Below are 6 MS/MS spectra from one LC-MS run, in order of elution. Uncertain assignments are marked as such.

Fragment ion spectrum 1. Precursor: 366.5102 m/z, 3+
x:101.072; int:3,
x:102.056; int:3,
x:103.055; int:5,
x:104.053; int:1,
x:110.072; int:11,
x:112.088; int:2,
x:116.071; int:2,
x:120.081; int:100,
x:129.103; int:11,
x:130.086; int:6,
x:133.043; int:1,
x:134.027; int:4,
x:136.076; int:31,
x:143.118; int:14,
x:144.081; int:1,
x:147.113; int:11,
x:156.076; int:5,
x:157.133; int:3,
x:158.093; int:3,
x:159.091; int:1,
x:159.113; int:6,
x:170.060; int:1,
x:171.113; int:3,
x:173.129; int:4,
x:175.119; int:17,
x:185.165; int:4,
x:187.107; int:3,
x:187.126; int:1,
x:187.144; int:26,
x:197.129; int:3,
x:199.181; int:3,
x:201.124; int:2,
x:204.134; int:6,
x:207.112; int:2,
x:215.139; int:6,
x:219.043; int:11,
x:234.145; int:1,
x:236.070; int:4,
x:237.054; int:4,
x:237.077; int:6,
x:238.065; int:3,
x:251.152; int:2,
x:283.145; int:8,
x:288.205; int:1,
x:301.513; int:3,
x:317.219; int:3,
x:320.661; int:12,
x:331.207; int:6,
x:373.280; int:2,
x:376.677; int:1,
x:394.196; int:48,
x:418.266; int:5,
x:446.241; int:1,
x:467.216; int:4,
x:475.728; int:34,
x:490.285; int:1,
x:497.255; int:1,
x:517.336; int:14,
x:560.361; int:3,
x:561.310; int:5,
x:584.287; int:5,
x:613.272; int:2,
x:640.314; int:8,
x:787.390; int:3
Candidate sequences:
* FYFH(+57.02)DGVR [leaning, 75%]
Observed mass: 1096.509 Da
What each peak is: y_1 175.119, y_3 331.207, y_4 446.241, y_5 640.314, y_5++ 320.661, y_6 787.390, y_6++ 394.196, y_7++ 475.728, y_1-NH3 158.093, y_7-NH3++ 467.216, a_2 283.145, H immonium 110.072, R-NH3 immonium 112.088, F immonium 120.081, Y immonium 136.076

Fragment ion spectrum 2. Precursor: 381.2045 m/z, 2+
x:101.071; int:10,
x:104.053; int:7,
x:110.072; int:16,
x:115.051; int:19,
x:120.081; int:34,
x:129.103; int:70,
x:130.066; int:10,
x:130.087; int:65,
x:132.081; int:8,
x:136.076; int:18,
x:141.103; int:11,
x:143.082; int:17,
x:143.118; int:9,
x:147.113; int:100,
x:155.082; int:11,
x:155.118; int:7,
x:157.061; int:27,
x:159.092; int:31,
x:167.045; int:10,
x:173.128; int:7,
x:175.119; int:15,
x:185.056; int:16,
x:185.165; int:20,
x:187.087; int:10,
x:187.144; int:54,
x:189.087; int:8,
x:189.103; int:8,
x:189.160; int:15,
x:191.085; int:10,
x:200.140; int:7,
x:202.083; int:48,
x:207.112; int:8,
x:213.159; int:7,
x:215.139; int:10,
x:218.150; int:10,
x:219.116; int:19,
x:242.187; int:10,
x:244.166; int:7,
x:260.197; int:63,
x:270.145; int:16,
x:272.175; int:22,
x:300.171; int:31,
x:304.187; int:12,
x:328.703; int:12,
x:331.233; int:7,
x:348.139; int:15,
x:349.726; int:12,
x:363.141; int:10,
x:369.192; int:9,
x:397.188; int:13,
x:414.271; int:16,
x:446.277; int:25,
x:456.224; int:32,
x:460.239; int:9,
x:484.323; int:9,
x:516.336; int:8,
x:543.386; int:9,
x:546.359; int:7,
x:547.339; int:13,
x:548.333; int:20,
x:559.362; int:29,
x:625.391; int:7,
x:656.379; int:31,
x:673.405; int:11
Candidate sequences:
* S(-18.01)FMGPLK [tentative, 45%]
Observed mass: 760.394 Da
What each peak is: y_1 147.113, y_2 260.197, y_4 414.271, b_3 348.139, y_1-H2O 129.103, y_1-NH3 130.087, y_2-H2O 242.187, a_2 189.103, M immonium 104.053, F immonium 120.081

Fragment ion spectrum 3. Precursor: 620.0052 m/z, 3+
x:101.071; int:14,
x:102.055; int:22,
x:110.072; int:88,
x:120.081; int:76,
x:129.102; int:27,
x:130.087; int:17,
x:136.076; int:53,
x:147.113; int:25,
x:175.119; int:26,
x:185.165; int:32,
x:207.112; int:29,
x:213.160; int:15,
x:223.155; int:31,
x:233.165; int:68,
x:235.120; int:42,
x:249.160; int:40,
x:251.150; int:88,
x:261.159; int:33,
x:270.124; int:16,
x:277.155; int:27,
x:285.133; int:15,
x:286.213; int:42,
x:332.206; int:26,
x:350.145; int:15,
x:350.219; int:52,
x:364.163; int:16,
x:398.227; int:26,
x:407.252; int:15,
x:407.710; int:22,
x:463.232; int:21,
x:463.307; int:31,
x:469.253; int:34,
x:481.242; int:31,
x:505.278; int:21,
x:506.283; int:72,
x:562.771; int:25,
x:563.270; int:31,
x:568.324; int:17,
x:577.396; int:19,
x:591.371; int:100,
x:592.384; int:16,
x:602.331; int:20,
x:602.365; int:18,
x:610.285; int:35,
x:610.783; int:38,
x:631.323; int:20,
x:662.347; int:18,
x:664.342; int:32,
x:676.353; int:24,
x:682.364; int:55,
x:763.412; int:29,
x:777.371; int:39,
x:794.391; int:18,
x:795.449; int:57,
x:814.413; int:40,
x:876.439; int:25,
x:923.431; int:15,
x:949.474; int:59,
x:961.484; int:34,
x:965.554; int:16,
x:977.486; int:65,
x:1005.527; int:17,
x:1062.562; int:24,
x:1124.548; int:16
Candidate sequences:
* LVQHDAVEGILNVHQGK with an M+1 precursor [confident, 99%]
Modifications: none | Formula: C81H133N25O25 | Bond coverage: 10 of 16 | Source protein: SHC SH2 domain-binding protein 1 (SHCBP1, A0A8V0ZUM9) | Residues: 428-444 | Observed mass: 1856.994 Da (M+1 peak)
What each peak is: y_1 147.113, y_4 469.253, y_5 568.324, y_6 682.364, y_7 795.449, y_7++ 398.227, y_9 965.554, b_2 213.160, b_6 664.342, b_7 763.412, b_9 949.474, b_10 1062.562, y_1-H2O 129.102, y_1-NH3 130.087, y_15-NH3++ 814.413, a_2 185.165, Q immonium 101.071, E immonium 102.055, H immonium 110.072

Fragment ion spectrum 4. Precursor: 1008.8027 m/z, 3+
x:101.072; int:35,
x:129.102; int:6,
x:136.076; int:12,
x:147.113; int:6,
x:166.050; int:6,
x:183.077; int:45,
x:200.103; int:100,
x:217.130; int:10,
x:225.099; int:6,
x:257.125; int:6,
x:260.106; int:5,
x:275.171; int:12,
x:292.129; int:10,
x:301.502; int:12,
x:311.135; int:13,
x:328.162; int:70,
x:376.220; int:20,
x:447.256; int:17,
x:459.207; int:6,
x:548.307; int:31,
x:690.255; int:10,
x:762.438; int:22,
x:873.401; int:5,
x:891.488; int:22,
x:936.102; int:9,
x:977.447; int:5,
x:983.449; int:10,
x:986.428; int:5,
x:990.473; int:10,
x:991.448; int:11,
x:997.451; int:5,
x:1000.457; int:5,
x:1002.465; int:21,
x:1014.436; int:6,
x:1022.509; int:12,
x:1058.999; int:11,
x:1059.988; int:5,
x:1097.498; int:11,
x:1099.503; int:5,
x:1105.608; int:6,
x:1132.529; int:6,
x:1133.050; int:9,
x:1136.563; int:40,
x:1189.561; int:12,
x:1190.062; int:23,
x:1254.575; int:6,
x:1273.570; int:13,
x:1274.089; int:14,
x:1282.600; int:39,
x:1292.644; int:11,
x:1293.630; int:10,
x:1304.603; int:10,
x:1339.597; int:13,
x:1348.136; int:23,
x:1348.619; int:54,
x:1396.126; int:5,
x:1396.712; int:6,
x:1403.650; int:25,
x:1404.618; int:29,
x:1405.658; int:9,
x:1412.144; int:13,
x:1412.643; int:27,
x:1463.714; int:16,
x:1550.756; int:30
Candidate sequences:
* AQQMGENFLGC(+57.02)HVSGNGVNMETLTATQK with an M+2 precursor [confident, 98%]
Modifications: carbamidomethylation on C11 | Formula: C124H200N38O44S3 | Bond coverage: 19 of 27 | Source protein: Terminal uridylyl transferase 4 (ZCCHC11, A0A8V1A0M0) | Residues: 119-146 | Observed mass: 3023.386 Da (M+2 peak)
What each peak is: y_1 147.113, y_2 275.171, y_3 376.220, y_4 447.256, y_5 548.307, y_7 762.438, y_8 891.488, y_9 1022.509, y_10 1136.563, y_12 1292.644, y_14 1463.714, y_15 1550.756, y_19++ 1002.465, y_20++ 1058.999, y_21++ 1132.529, y_22++ 1189.561, y_24++ 1282.600, y_25++ 1348.136, y_26++ 1412.144, b_2 200.103, b_3 328.162, b_4 459.207, y_1-H2O 129.102, y_24-NH3++ 1274.089, y_25-NH3++ 1339.597, y_26-NH3++ 1403.650, b_2-NH3 183.077, b_3-NH3 311.135, int(QQ) 257.125, int(QM) 260.106, Q immonium 101.072, y_22++ M+1 1190.062, y_26++ M+1 1412.643

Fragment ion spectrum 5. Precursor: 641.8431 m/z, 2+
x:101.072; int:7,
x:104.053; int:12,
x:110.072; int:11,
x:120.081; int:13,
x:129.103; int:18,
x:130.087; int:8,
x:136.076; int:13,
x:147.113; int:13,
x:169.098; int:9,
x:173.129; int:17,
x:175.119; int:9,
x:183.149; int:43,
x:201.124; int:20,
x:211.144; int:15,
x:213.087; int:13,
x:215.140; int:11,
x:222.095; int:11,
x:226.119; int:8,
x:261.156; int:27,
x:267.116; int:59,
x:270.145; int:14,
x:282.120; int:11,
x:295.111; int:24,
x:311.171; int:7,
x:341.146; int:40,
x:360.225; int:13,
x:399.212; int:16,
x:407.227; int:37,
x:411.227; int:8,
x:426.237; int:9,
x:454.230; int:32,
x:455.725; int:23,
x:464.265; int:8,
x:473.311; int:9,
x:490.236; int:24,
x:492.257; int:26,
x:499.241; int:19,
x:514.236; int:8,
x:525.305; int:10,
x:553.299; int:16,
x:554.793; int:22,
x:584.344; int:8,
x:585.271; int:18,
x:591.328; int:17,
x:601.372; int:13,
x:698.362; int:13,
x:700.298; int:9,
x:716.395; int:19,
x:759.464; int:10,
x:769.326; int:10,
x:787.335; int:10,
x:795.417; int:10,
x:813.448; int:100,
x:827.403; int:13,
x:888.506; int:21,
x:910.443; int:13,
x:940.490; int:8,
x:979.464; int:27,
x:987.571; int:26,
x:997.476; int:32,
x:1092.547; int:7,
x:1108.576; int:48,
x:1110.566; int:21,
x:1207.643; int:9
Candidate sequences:
* MYVETVLEGIK with an M+1 precursor [leaning, 80%]
Observed mass: 1281.672 Da (M+1 peak)
What each peak is: y_1 147.113, y_7 759.464, y_8 888.506, y_9 987.571, b_2 295.111, y_1-H2O 129.103, y_1-NH3 130.087, a_2 267.116, M immonium 104.053, Y immonium 136.076

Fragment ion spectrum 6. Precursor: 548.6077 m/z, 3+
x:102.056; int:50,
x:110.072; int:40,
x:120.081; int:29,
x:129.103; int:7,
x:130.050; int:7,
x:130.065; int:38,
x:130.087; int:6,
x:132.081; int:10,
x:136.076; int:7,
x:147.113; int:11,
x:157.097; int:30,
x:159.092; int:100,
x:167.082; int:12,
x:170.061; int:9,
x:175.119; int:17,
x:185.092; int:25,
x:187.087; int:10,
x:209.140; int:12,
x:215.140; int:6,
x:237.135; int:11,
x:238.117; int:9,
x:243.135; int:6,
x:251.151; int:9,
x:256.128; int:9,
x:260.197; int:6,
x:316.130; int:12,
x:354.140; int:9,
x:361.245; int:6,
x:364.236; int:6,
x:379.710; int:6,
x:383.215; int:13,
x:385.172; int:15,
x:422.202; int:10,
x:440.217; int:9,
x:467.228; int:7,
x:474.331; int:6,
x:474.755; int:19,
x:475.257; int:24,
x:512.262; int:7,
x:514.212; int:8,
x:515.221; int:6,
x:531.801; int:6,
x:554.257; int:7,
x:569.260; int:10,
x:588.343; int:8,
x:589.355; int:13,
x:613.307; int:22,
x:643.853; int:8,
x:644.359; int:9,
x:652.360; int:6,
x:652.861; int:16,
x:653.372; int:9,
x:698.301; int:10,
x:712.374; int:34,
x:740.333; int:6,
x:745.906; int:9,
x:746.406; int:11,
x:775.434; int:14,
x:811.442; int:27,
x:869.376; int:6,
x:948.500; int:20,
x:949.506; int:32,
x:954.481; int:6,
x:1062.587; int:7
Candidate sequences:
* TDHLSWEWN(+0.98)LTIK [confident, 99%]
Modifications: deamidation on N9 | Formula: C76H110N18O23 | Precursor mass error: +1.3 ppm | Bond coverage: 10 of 12 | Observed mass: 1642.801 Da
What each peak is: y_1 147.113, y_2 260.197, y_3 361.245, y_4 474.331, y_5 589.355, y_6 775.434, b_3 354.140, b_4 467.228, b_5 554.257, b_6 740.333, b_7 869.376, y_1-H2O 129.103, y_1-NH3 130.087, y_6-NH3++ 379.710, E immonium 102.056, H immonium 110.072, W immonium 159.092

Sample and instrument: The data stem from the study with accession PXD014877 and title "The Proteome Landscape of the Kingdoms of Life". The sample: organism: Gallus gallus; fraction: high-pH fraction 7. Cleavage enzyme: trypsin. The instrument was Q Exactive, and the fragmentation method was HCD.